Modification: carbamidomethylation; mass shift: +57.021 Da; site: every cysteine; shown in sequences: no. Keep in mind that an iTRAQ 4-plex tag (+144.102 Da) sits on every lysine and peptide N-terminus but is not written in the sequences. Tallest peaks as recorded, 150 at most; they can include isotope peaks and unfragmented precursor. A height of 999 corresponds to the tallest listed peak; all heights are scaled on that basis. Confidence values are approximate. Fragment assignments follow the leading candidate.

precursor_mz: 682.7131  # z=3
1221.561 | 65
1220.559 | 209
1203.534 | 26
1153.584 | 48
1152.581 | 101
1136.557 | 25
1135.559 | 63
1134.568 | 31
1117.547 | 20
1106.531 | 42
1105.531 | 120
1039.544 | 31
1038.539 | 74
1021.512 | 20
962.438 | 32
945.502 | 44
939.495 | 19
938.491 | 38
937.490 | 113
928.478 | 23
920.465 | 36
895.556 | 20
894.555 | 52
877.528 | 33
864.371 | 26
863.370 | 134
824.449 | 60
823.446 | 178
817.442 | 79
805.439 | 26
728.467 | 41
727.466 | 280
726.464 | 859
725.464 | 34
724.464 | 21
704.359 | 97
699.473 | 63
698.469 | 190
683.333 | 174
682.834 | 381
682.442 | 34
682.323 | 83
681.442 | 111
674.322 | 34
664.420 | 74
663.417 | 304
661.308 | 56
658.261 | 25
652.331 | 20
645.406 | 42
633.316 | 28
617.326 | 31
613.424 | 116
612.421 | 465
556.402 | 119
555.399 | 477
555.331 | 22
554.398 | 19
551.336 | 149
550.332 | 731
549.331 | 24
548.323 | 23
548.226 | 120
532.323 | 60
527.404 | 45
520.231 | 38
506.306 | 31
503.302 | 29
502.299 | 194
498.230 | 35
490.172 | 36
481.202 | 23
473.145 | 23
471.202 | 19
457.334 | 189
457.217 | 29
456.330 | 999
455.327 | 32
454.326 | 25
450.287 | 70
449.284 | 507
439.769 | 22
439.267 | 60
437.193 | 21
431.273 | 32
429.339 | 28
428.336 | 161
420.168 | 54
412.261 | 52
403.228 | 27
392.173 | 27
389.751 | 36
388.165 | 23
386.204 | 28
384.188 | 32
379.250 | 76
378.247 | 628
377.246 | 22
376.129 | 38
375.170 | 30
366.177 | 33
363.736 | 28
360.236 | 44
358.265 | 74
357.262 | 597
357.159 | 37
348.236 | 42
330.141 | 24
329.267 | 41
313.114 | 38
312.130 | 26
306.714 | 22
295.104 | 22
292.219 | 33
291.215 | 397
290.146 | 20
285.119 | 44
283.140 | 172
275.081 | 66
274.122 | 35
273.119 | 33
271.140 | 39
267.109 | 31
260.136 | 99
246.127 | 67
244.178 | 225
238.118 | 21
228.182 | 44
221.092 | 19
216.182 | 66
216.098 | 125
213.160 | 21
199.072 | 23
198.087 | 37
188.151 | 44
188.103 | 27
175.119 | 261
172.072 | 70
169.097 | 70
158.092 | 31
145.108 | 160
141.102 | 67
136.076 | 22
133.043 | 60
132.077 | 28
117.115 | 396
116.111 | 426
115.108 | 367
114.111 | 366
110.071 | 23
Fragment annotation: 114.111 is reporter, 115.108 is reporter, 116.111 is reporter, 117.115 is reporter, 133.043 is immonium C(cam), 141.102 is PA-CO internal, 145.108 is intact tag, 169.097 is PA internal, 172.072 is GN internal, 188.103 is NT-CO internal, 198.087 is NT-H2O internal, 213.160 is IV internal, 216.098 is NT internal, 216.182 is a1, 244.178 is b1, 246.127 is CL-CO internal, 271.140 is VGN internal, 274.122 is CL internal, 275.081 is NC internal, 283.140 is NPA internal, 291.215 is y1, 292.219 is y1 isotope, 312.130 is NTN-H2O internal, 329.267 is a2, 330.141 is NTN internal, 357.159 is CLT-H2O internal, 357.262 is b2, 358.265 is b2 isotope, 360.236 is y2-H2O, 375.170 is CLT internal, 376.129 is TNC internal, 378.247 is y2, 379.250 is y2 isotope, 384.188 is PANT internal, 388.165 is NCL internal, 428.336 is a3, 429.339 is a3 isotope, 431.273 is y3-H2O, 449.284 is y3, 450.287 is y3 isotope, 456.330 is b3, 457.334 is b3 isotope, 490.172 is NTNC internal, 498.230 is PANTN internal, 527.404 is a4, 532.323 is y4-H2O, 550.332 is y4, 551.336 is y4 isotope, 555.399 is b4, 556.402 is b4 isotope, 612.421 is b5, 613.424 is b5 isotope, 645.406 is y5-H2O, 652.331 is y11-NH3++, 658.261 is PANTNC internal, 663.417 is y5, 664.420 is y5 isotope, 698.469 is a6, 699.473 is a6 isotope, 726.464 is b6, 727.466 is b6 isotope, 728.467 is b6 2nd isotope, 805.439 is y6-H2O, 823.446 is y6, 824.449 is y6 isotope, 877.528 is b8-NH3, 894.555 is b8, 895.556 is b8 isotope, 920.465 is y7-NH3, 937.490 is y7, 938.491 is y7 isotope, 939.495 is y7 2nd isotope, 1021.512 is y8-NH3, 1038.539 is y8, 1039.544 is y8 isotope, 1134.568 is y9-H2O, 1135.559 is y9-NH3, 1136.557 is y9-NH3 isotope, 1152.581 is y9, 1153.584 is y9 isotope
Match: VIVVGNPANTNCLTASK
Probability correct: 99%
PTMs: only the fixed ones
Formula: C82[13C]6H152N24[15N]2O27S
Calculated monoisotopic mass: 2045.1183 Da
Matched intensity: 76%
Bond coverage: 15 of 16
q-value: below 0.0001
From protein: Malate dehydrogenase, cytoplasmic (Mdh1, P14152)
Residues: 126-142
Measured neutral mass: 2045.117 Da

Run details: Organism(s): Mus musculus. Sample conditions: material: sperm; itraq mix: Cmtm4 knockout and wild type. For digestion, trypsin was used. Which instrument? Q Exactive.